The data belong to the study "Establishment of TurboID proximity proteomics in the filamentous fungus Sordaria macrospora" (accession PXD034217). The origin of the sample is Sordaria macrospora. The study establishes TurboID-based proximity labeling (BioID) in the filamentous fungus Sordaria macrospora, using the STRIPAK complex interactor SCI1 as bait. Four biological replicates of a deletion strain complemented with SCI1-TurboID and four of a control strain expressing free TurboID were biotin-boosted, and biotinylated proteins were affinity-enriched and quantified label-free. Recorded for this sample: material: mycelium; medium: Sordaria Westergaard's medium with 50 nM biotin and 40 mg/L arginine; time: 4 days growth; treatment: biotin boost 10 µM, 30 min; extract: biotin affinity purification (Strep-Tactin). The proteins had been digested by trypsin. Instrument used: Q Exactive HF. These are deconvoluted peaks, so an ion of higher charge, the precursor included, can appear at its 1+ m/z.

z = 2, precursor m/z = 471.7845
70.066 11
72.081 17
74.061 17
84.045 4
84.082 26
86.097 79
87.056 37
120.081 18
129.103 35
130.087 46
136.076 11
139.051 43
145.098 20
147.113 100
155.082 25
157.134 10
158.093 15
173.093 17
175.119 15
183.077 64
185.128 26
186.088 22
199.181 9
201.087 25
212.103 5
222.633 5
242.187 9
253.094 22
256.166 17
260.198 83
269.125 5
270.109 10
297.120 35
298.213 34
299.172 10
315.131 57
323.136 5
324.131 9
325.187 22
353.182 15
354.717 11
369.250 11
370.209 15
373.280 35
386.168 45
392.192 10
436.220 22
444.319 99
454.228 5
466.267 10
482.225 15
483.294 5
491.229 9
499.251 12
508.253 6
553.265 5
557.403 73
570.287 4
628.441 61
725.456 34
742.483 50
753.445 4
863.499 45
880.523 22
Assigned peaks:
y(1): 147.11
y(2): 260.20
y(3): 373.28
y(4): 444.32
y(5): 557.40
y(6): 628.44
y(7): 742.48
b(2): 201.09
b(3): 315.13
b(4): 386.17
b(5): 499.25
b(6): 570.29
y(1)-H2O: 129.10
y(1)-NH3: 130.09
y(2)-H2O: 242.19
y(7)-NH3: 725.46
b(2)-H2O: 183.08
b(3)-H2O: 297.12
b(5)-NH3: 482.23
b(6)-NH3: 553.27
a(2): 173.09
int. AL-CO: 157.13
int. AN-CO: 158.09
int. AL: 185.13
int. AN: 186.09
int. ALA: 256.17
int. LAL: 298.21
int. NAL: 299.17
int. ALAL: 369.25
int. ANAL: 370.21
imm. T: 74.06
imm. K-NH3: 84.08
imm. L/I: 86.10
imm. N: 87.06
Putative peptide: (fo)-TANALALLK
Certainty: fairly high
Modified residues: formylation on the N-terminus | Elemental formula: C42H75N11O13 | Calculated monoisotopic mass: 941.5546 Da | Precursor error: -0.1 ppm | Bonds covered: 7 of 8 | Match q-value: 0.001 | Source protein: Large ribosomal subunit protein uL4 C-terminal domain-containing protein (SMACR_02606, A0A8S9A057) | Position in protein: 164-172 | Species: Sordaria macrospora | Precursor neutral mass: 941.554 Da